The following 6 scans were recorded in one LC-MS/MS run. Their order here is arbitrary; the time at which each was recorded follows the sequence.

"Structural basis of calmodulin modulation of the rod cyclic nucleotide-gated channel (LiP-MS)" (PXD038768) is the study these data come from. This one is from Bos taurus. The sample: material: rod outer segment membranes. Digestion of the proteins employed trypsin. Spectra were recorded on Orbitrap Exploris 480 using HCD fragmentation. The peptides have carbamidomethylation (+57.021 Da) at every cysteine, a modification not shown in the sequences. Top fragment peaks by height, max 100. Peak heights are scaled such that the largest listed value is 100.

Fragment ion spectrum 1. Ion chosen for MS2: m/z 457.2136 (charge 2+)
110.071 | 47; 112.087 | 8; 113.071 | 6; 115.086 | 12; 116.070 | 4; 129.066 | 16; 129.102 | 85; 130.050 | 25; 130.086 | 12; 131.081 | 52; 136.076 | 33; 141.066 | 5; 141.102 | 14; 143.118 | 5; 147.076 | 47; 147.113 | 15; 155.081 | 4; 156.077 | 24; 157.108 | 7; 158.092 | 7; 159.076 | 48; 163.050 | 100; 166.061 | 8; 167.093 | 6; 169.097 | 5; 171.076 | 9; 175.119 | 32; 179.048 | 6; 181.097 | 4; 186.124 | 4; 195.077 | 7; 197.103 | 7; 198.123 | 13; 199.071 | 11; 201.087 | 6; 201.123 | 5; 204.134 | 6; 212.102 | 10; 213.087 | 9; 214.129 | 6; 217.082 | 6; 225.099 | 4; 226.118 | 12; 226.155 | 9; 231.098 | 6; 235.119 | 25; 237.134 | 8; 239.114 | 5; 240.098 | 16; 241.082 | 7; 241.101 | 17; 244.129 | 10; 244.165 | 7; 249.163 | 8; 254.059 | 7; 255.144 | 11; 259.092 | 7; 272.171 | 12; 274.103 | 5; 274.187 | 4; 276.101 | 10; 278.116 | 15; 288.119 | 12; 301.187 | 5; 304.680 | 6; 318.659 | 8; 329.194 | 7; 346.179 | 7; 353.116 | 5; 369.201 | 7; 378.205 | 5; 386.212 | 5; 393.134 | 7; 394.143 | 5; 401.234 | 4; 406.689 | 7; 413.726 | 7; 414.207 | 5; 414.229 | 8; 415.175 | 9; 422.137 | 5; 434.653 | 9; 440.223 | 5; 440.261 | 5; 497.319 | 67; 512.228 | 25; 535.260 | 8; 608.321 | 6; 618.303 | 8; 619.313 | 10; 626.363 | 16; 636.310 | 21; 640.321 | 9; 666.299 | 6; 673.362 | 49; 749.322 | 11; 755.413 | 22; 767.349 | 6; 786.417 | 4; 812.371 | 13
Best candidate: TGDKPHMQ [firm]
Peak annotations:
a2 131.081
b2 159.076
immonium H 110.071
y1 147.076
y4 512.228
y1-NH3 130.050
b6 636.310
y1-H2O 129.066
y2 278.116
y7 812.371
y3 415.175
y5 640.321
b6 2+ 318.659
b6-H2O 618.303
y7 2+ 406.689
b7 767.349
b2-H2O 141.066
b3 274.103
Eluted at 11.6 min

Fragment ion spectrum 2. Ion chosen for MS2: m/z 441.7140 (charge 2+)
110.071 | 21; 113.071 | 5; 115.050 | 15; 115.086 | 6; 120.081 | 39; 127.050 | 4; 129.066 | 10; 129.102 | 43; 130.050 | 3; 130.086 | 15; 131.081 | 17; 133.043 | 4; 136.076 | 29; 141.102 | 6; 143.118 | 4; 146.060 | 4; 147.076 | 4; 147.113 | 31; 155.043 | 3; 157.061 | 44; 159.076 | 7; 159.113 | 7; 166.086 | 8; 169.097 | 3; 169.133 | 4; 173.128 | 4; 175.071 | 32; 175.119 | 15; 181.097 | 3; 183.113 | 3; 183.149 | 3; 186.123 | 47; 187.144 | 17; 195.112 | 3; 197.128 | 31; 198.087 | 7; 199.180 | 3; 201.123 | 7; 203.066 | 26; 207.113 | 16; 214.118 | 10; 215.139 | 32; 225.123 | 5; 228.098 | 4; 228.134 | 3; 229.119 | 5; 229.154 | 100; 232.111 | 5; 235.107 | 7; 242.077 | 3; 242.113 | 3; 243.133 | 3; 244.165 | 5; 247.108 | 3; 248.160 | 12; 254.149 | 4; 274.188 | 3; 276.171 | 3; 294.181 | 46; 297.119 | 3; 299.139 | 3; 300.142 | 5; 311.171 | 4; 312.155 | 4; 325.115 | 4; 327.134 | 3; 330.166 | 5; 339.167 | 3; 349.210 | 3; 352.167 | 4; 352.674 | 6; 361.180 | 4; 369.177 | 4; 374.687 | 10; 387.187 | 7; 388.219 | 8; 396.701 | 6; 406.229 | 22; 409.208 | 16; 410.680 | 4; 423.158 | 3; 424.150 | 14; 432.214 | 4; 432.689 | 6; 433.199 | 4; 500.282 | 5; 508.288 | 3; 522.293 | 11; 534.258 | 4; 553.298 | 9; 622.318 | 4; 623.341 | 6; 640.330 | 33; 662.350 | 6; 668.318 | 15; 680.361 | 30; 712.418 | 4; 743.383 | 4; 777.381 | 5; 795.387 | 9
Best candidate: SDGTLDFK [firm]
Peak annotations:
y2 294.181
y1-H2O 129.102
immonium F 120.081
a2 175.071
y1 147.113
y6 680.361
b2 203.066
y3 409.208
y1-NH3 130.086
y4 522.293
y7 795.387
internal DGTL 387.187
y6-H2O 662.350
y5 623.341
internal TLD 330.166
y7-H2O 777.381
internal TLD-H2O 312.155
parent-NH3 2+ 433.199
y2-H2O 276.171
b3-H2O 242.077
Eluted at 45.3 min

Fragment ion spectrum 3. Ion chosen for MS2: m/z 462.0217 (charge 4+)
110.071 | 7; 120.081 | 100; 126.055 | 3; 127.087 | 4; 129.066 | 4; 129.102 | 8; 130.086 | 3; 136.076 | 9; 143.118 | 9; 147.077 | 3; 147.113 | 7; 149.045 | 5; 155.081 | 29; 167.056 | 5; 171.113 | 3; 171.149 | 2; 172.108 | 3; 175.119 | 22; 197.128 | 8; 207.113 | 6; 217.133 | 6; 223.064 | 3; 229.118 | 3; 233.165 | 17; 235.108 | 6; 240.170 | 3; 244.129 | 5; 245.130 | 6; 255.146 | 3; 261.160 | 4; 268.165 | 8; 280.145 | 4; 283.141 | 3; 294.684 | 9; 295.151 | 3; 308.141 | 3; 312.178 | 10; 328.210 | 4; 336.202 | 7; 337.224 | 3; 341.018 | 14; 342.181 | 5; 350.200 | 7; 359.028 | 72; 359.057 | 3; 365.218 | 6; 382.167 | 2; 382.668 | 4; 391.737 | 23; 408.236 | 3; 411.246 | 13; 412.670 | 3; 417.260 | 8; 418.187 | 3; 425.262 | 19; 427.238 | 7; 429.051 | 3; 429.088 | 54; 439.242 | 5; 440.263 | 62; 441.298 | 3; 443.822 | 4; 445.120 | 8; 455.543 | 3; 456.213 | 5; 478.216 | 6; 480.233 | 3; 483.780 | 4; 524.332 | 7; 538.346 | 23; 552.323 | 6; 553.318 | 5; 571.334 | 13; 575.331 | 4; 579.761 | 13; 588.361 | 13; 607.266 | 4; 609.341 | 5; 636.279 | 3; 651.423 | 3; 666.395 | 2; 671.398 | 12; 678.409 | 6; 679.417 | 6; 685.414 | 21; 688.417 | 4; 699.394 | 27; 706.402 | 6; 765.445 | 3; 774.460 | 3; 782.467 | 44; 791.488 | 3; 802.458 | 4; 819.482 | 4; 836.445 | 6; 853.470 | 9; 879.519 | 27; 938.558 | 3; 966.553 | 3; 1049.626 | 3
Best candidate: FLRPGQPGLPPFLLHR [firm]
Peak annotations:
immonium F 120.081
y7 2+ 440.263
y6 782.467
internal PG 155.081
b6 699.394
y7 879.519
y4 538.346
y6 2+ 391.737
y1 175.119
y5 685.414
y3 425.262
a2 233.165
b5 571.334
a6 671.398
y2 312.178
internal GL-CO 143.118
b8 853.470
internal PGL 268.165
b3 417.260
immonium H 110.071
b8 2+ 427.238
b6 2+ 350.200
internal PGLP 365.218
internal PF-CO 217.133
y13-NH3 2+ 706.402
b8-NH3 836.445
internal PF 245.130
internal PPF 342.181
internal RPGQ 439.242
internal PGLPPF 609.341
internal PG-CO 127.087
b9 2+ 483.780
b2 261.160
a9 938.558
internal PGQ 283.141
y6-NH3 765.445
y9 1049.626
internal GL 171.113
b9 966.553
y3-NH3 408.236
y2-NH3 295.151
Eluted at 102.5 min

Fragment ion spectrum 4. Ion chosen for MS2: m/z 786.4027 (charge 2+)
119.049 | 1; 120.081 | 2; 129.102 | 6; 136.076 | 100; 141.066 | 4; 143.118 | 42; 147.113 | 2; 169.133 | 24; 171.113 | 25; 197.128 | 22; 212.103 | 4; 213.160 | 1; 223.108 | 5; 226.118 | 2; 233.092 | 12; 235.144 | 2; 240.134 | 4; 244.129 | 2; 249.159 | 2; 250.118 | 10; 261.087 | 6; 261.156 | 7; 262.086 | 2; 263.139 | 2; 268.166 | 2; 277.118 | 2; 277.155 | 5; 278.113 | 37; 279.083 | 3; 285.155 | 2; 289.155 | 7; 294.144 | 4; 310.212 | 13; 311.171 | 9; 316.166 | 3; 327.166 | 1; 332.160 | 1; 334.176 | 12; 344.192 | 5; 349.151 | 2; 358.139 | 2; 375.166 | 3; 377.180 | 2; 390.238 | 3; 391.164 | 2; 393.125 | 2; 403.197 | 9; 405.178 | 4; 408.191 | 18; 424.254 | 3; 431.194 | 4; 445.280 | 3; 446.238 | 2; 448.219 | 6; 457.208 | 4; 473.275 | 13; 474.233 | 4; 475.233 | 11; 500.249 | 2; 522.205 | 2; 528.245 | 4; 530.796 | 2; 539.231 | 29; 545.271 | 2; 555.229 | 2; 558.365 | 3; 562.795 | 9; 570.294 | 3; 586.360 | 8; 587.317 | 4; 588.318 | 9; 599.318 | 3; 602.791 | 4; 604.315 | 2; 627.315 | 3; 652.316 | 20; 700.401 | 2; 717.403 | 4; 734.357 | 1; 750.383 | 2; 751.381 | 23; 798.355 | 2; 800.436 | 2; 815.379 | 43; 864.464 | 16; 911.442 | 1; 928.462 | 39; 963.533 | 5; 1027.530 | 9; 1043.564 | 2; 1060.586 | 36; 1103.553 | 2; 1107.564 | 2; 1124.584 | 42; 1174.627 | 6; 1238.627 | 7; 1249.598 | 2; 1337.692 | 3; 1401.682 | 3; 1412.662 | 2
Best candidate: AVYNPVIYIMM[+15.9949]NK [firm]
Peak annotations:
immonium Y 136.076
y6 815.379
y9 1124.584
a2 143.118
y7 928.462
internal YN 278.113
y9-CH4SO 1060.586
y4 539.231
b2 171.113
internal PV-CO 169.133
y6-CH4SO 751.381
internal PV 197.128
y5 652.316
y3 408.191
y7-CH4SO 864.464
internal PVIY 473.275
internal PVI 310.212
b3 334.176
y4-CH4SO 475.233
internal YN-CO 250.118
y8 1027.530
y9 2+ 562.795
internal NPV 311.171
y5-CH4SO 588.318
internal PVIYI 586.360
y2 261.156
y10 1238.627
y10-CH4SO 1174.627
b4 448.219
y1-H2O 129.102
internal IY 277.155
y3-CH4SO 344.192
y8-CH4SO 963.533
b5-NH3 528.245
internal PVIYIM 717.403
internal VYNP 474.233
internal NP 212.103
b4-NH3 431.194
b6-NH3 627.315
y11-CH4SO 1337.692
internal MM[+15.9949] 279.083
b3-H2O 316.166
y11 1401.682
internal NPVI 424.254
internal IYI 390.238
internal YNP 375.166
internal VY 263.139
y1 147.113
y3-NH3 391.164
b5 545.271
internal MM[+15.9949]N 393.125
y4-NH3 522.205
y2-NH3 244.129
y9-CH4SO 2+ 530.796
internal VY-CO 235.144
y9-NH3 1107.564
y6-NH3 798.355
internal IY-CO 249.159
internal M[+15.9949]N 262.086
internal YIMM[+15.9949] 555.229
internal VYN 377.180
internal VI 213.160
y7-NH3 911.442
Eluted at 119.1 min

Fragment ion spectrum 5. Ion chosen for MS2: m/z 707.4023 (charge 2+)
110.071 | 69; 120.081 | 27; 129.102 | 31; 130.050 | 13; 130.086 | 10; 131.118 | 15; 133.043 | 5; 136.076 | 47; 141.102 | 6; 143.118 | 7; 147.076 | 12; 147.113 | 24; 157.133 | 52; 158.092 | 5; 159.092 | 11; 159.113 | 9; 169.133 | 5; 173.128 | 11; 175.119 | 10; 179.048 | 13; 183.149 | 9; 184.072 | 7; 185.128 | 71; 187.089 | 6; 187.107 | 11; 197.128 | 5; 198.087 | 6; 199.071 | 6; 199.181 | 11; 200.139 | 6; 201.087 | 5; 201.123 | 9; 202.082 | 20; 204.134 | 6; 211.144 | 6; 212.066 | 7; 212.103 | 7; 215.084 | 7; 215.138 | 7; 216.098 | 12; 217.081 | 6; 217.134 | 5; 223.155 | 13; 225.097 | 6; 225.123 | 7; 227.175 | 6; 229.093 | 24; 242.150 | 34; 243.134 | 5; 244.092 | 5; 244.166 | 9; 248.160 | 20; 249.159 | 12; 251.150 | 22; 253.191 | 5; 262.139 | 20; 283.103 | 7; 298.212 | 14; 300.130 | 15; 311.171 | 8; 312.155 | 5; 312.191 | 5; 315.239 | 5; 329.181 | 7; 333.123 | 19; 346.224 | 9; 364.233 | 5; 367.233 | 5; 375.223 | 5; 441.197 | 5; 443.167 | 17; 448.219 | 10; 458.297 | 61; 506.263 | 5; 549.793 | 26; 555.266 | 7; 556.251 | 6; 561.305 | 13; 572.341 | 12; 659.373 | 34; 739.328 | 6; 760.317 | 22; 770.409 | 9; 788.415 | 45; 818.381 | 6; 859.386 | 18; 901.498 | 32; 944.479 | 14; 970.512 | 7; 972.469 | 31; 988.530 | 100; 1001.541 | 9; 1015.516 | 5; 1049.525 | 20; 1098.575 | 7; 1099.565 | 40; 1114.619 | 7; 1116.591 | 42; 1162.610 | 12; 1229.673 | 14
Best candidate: ALIQSLESNPLTK [firm]
Peak annotations:
y9 988.530
b2 185.128
y4 458.297
a2 157.133
y7 788.415
y10 1116.591
y10-NH3 1099.565
y6 659.373
y8 901.498
y1-H2O 129.102
y10-H2O 2+ 549.793
y1 147.113
y2 248.160
b3 298.212
y11 1229.673
y5 572.341
y1-NH3 130.086
y7-H2O 770.409
internal IQS-H2O 311.171
y9-H2O 970.512
internal IQS 329.181
y10-H2O 1098.575
internal PLT 312.191
Eluted at 91.9 min

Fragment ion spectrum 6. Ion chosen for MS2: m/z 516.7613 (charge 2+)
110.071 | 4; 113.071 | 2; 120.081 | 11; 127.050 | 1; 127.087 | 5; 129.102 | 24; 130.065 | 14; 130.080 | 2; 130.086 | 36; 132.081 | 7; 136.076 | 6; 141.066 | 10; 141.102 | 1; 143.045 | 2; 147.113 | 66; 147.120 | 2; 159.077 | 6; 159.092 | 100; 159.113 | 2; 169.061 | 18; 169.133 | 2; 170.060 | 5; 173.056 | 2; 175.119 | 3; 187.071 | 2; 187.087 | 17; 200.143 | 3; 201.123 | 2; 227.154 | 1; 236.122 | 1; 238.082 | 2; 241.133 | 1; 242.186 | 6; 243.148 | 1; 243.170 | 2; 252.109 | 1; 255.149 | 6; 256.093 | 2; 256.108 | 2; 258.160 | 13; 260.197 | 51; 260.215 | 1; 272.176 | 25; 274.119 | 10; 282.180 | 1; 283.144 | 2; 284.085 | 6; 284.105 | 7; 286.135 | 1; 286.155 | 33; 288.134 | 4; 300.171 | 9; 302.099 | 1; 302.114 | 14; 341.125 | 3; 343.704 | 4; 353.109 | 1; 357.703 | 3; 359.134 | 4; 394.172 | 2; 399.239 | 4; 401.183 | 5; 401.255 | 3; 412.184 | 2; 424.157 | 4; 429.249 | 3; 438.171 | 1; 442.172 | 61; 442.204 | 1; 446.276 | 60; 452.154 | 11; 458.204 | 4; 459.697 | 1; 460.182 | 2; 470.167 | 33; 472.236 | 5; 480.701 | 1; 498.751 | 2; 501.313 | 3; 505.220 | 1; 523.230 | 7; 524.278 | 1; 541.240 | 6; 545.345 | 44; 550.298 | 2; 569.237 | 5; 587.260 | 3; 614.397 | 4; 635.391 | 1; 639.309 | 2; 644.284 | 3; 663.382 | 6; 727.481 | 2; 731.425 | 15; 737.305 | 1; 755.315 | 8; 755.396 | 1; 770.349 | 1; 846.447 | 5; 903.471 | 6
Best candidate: EGDWVWLK [firm]
Peak annotations:
immonium W 159.092
y1 147.113
y3 446.276
y2 260.197
y4 545.345
y1-NH3 130.086
b4-H2O 470.167
internal WV 286.155
internal WL-CO 272.176
y1-H2O 129.102
b2-H2O 169.061
y5 731.425
internal DW 302.114
internal WV-CO 258.160
internal DW-CO 274.119
internal WL 300.171
b6-H2O 755.315
y2-H2O 242.186
b3-H2O 284.085
a2 159.077
y7 903.471
b5-H2O 569.237
internal WVW 472.236
y6 846.447
internal DWV 401.183
internal GDW 359.134
internal VWL 399.239
internal GDWV 458.204
y5-NH3 2+ 357.703
internal DWVW 587.260
y3-NH3 429.249
b2 187.071
internal GD 173.056
y2-NH3 243.170
b3 302.099
Eluted at 94.1 min